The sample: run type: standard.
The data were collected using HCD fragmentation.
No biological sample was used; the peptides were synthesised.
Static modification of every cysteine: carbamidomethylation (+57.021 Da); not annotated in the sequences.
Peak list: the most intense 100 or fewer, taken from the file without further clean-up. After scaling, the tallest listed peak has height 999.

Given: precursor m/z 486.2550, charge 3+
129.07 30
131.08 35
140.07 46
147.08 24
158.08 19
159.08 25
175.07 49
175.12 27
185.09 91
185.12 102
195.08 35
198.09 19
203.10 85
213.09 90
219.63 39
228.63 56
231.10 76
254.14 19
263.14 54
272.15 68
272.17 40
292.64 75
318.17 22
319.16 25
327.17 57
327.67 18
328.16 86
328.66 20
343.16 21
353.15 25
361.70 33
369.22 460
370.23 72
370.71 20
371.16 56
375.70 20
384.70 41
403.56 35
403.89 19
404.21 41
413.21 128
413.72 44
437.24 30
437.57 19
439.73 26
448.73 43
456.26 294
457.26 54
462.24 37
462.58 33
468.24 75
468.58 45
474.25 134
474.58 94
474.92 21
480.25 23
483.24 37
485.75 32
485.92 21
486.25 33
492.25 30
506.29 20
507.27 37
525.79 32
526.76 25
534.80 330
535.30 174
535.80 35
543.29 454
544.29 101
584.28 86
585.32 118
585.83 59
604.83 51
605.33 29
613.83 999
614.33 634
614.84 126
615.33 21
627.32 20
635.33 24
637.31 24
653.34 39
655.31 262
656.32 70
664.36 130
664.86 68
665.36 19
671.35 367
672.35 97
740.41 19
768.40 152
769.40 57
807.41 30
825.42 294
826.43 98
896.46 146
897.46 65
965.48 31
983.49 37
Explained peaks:
mz,ion
175.12,y(1)+
272.17,y(2)+
369.22,y(3)+
185.12,y(3)++
456.26,y(4)+
228.63,y(4)++
543.29,y(5)+
272.15,y(5)++
671.35,y(7)+
506.29,y(10)++
534.80,y(11)++
585.32,y(12)++
613.83,y(13)++
664.36,y(14)++
231.10,b(2)+
219.63,y(4)-H2O++
263.14,y(5)-H2O++
653.34,y(7)-H2O+
327.17,y(7)-H2O++
525.79,y(11)-H2O++
604.83,y(13)-H2O++
213.09,b(2)-H2O+
371.16,b(4)-H2O+
584.28,b(6)-H2O+
292.64,b(6)-H2O++
655.31,b(7)-H2O+
328.16,b(7)-H2O++
768.40,b(8)-H2O+
384.70,b(8)-H2O++
825.42,b(9)-H2O+
413.21,b(9)-H2O++
896.46,b(10)-H2O+
448.73,b(10)-H2O++
983.49,b(11)-H2O+
492.25,b(11)-H2O++
203.10,a(2)+
480.25,precursor-H2O+++
486.25,precursor+++
129.07,int GA
131.08,int TG-CO
147.08,int SS-CO
159.08,int TG
175.07,int SS
185.09,int SP
343.16,int ASSP
327.67,y(7)-H2O++ M+1
328.66,b(7)-H2O++ M+1
370.23,y(3)+ M+1
413.72,b(9)-H2O++ M+1
457.26,y(4)+ M+1
535.30,y(11)++ M+1
535.80,y(11)++ M+2
544.29,y(5)+ M+1
585.83,y(12)++ M+1
605.33,y(13)-H2O++ M+1
614.33,y(13)++ M+1
614.84,y(13)++ M+2
656.32,b(7)-H2O+ M+1
664.86,y(14)++ M+1
665.36,y(14)++ M+2
672.35,y(7)+ M+1
769.40,b(8)-H2O+ M+1
826.43,b(9)-H2O+ M+1
897.46,b(10)-H2O+ M+1
Candidate sequences:
  ETGTGRALGASSPPR - 0.99
Theoretical neutral mass: 1455.7430 Da; Share of listed intensity explained: 86%; Bonds covered: 11 of 14; Neutral mass: 1455.743 Da; Stretches of unproven order: R6-L8, G9-A10